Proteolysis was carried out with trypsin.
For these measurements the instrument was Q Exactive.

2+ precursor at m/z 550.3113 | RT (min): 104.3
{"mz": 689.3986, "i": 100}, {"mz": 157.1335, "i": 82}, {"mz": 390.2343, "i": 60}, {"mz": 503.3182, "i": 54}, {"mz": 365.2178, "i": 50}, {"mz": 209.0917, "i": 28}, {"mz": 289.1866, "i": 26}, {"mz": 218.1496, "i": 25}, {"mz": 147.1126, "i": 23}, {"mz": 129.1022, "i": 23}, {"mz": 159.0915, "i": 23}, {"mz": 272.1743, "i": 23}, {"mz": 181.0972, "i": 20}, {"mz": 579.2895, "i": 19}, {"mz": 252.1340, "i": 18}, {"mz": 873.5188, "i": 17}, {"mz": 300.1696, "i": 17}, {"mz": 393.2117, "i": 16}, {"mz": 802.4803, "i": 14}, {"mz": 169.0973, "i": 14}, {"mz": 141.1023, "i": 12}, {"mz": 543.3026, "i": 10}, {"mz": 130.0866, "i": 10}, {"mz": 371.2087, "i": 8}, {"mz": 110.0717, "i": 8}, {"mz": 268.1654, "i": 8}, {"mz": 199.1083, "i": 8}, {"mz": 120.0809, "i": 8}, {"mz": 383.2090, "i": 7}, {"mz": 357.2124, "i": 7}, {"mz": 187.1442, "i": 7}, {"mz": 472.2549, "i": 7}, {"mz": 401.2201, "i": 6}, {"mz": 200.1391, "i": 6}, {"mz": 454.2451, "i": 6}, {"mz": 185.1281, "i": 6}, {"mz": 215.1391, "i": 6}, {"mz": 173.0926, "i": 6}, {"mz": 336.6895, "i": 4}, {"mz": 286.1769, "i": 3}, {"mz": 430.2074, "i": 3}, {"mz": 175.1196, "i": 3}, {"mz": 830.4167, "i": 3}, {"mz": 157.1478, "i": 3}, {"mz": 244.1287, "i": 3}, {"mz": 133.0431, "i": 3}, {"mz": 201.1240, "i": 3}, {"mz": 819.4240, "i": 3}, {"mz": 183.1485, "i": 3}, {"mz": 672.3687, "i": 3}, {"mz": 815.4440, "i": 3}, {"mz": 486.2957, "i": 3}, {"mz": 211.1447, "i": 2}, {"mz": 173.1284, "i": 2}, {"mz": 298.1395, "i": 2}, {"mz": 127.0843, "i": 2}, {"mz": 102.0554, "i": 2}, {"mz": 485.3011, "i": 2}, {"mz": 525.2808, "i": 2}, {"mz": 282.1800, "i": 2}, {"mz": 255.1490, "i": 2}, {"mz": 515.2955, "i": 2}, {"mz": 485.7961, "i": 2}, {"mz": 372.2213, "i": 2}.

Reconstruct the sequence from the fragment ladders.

With a charge of 2+, the precursor at m/z 550.3113 amounts to 1098.608 Da as a neutral molecule.

Beginning at water plus a proton (19.018), read the y ions from the C-terminus:
y1 147.1126: +128.0948 = K
y2 218.1496: +71.0370 = A
y3 289.1866: +71.0370 = A
y4 390.2343: +101.0477 = T
y5 503.3182: +113.0839 = L/I
y6 689.3986: +186.0804 = W
y7 802.4803: +113.0817 = L/I
y8 873.5188: +71.0385 = A
Delta mass, final y ion to intact peptide (MH+): 226.10 = a gap that could be E + P

These singly charged ions give only part of the sequence: [gap 226.10]ALWLTAAK. Any L could be I.

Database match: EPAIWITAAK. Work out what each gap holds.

EP weighs 226.095, for the gap of 226.10.
The whole peptide comes to 1098.607 Da, against 1098.608 measured.

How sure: 99%
Fragment annotation: 102.0554 = a1, 129.1022 = y1-H2O, 130.0866 = y1-NH3, 141.1023 = internal PA-CO, 147.1126 = y1, 157.1335 = internal AI-CO, 159.0915 = immonium W, 169.0973 = internal PA, 173.0926 = internal TA, 185.1281 = internal AI, 187.1442 = internal IT-CO, 199.1083 = a2, 200.1391 = y2-H2O, 201.1240 = y2-NH3, 209.0917 = b2-H2O, 215.1391 = internal IT, 218.1496 = y2, 244.1287 = internal TAA, 268.1654 = internal ITA-H2O, 272.1743 = internal IW-CO, 282.1800 = internal PAI, 286.1769 = internal ITA, 289.1866 = y3, 298.1395 = b3, 300.1696 = internal IW, 336.6895 = y6-NH3++, 357.2124 = internal ITAA, 371.2087 = internal AIW, 372.2213 = y4-H2O, 383.2090 = internal WIT-H2O, 390.2343 = y4, 393.2117 = b4-H2O, 401.2201 = internal WIT, 472.2549 = internal WITA, 486.2957 = y5-NH3, 503.3182 = y5, 579.2895 = b5-H2O, 672.3687 = y6-NH3, 689.3986 = y6, 802.4803 = y7, 873.5188 = y8